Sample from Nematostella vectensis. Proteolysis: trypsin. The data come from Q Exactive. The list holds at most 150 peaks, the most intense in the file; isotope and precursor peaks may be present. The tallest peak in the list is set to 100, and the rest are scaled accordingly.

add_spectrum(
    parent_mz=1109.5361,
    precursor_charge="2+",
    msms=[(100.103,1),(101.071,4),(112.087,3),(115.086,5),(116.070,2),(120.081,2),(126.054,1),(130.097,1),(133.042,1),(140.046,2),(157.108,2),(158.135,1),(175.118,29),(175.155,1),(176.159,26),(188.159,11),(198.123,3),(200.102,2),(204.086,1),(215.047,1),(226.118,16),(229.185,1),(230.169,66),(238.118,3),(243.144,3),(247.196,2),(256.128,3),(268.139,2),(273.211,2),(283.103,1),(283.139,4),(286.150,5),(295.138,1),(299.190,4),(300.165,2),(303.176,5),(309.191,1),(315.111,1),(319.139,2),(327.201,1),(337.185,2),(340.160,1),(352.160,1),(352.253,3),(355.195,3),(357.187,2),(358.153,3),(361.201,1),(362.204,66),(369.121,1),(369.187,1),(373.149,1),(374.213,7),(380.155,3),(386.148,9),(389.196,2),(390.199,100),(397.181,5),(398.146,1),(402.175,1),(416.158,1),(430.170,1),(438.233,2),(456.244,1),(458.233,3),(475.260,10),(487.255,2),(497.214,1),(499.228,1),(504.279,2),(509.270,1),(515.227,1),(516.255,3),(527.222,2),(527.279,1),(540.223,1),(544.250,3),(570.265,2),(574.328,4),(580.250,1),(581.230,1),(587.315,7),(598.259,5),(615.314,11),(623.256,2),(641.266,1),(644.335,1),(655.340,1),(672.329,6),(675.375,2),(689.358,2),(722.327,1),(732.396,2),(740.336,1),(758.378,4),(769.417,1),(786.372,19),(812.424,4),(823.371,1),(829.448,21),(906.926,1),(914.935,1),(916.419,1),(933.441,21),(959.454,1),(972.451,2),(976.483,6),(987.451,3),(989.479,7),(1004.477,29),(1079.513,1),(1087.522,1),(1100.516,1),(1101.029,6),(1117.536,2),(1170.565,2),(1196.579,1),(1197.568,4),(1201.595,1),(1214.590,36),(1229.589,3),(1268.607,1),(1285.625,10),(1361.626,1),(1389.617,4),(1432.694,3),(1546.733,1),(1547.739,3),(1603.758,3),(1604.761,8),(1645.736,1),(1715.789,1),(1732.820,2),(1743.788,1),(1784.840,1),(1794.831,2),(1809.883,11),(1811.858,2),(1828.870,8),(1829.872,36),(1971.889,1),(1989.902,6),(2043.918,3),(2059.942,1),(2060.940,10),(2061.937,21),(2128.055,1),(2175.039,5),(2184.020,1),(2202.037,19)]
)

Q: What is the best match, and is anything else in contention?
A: [+229.1629]-C[+57.0215]PQGNFAPQC[+57.0215]PGTVTAQR
Estimated confidence: almost certain, 99%

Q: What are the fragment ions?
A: 101.07 [imm(Q)], 112.09 [imm(R-NH3)], 120.08 [imm(F)], 133.04 [imm(C(cam))], 157.11 [y1-H2O], 175.12 [y1], 198.12 [int PQ-CO], 200.10 [int AQ], 226.12 [int PQ], 230.17 [cleaved tag], 238.12 [int PGT-H2O], 256.13 [int PGT], 283.14 [int PQG], 286.15 [y2-NH3], 303.18 [y2], 315.11 [int C[+57.0215]PG], 319.14 [int GNF], 355.20 [int PGTV], 357.19 [y3-NH3], 362.20 [a1], 374.21 [y3], 386.15 [int PQC[+57.0215]], 390.20 [b1], 397.18 [int PQGN], 416.16 [int C[+57.0215]PGT], 456.24 [int PGTVT], 458.23 [y4-NH3], 475.26 [y4], 487.26 [b2], 527.28 [int PGTVTA], 540.22 [int PQC[+57.0215]PG], 544.25 [int PQGNF], 574.33 [y5], 587.32 [a3], 615.31 [b3], 641.27 [int PQC[+57.0215]PGT], 644.34 [a4], 672.33 [b4], 675.38 [y6], 732.40 [y7], 758.38 [a5], 786.37 [b5], 812.42 [y8-NH3], 829.45 [y8], 914.94 [y17++], 916.42 [b6-NH3], 933.44 [b6], 972.45 [y9-NH3], 976.48 [a7], 987.45 [b7-NH3], 989.48 [y9], 1004.48 [b7], 1101.03 [prec-NH3++], 1117.54 [y10], 1196.58 [y11-H2O], 1197.57 [y11-NH3], 1201.60 [a9], 1214.59 [y11], 1229.59 [b9], 1268.61 [y12-NH3], 1285.63 [y12], 1361.63 [a10], 1389.62 [b10], 1432.69 [y13], 1546.73 [y14], 1603.76 [y15], 1828.87 [y17]